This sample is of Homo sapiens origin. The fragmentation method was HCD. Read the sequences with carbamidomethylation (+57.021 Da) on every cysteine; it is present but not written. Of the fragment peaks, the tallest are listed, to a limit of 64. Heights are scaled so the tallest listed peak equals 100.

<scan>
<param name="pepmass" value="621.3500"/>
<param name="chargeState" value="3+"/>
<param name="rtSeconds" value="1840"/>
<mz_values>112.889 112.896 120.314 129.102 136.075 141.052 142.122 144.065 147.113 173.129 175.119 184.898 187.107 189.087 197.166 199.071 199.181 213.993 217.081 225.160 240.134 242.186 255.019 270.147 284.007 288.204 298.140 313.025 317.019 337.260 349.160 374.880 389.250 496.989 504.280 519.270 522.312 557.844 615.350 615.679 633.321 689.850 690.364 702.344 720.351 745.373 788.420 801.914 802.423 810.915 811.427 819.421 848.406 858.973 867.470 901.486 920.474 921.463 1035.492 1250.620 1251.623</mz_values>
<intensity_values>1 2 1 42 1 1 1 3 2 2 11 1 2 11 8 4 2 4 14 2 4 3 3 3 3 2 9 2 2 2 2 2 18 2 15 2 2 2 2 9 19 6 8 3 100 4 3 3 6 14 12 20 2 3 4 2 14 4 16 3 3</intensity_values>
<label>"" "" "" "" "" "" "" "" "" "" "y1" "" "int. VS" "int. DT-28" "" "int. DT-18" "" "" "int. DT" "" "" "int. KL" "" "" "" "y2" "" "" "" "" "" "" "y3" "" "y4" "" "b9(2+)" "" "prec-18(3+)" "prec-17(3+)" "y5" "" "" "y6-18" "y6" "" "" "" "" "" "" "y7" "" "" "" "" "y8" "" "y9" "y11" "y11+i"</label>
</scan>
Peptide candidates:
#1 NKLKKSKDTVSEDTIR, probability 0.80
#2 KNLKKSKDTVSEDTIR, probability 0.15
Observed mass: 1861.028 Da